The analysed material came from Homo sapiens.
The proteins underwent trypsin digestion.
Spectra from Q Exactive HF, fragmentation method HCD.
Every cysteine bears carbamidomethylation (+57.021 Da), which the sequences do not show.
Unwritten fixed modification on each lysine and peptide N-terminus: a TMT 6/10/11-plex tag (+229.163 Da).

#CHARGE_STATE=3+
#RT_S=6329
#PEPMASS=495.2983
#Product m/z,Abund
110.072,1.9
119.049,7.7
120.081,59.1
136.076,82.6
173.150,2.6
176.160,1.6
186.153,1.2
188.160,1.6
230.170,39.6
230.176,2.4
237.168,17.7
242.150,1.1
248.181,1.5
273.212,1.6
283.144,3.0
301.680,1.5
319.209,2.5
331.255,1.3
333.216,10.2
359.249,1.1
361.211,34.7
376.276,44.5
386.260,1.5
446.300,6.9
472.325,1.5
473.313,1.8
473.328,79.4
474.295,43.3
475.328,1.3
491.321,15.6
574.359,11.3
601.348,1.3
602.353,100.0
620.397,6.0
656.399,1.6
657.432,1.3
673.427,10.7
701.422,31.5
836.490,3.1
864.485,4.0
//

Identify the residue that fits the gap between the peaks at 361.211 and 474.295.
Taking the difference yields 113.084, in agreement with leucine or isoleucine (L/I), residue mass 113.084.

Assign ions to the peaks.
mz,ion
376.276,y1 +K
473.328,y2 +P
237.168,y2^2
620.397,y3 +F
361.211,b1 +M
474.295,b2 +I
602.353,b3 +Q
701.422,b4 +V
864.485,b5 +Y
359.249,y1-NH3
333.216,a1
446.300,a2
574.359,a3
673.427,a4
836.490,a5
242.150,internal IQ
120.081,imm. F
136.076,imm. Y
230.170,tag ion

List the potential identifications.
1) MIQVYFPK | 0.99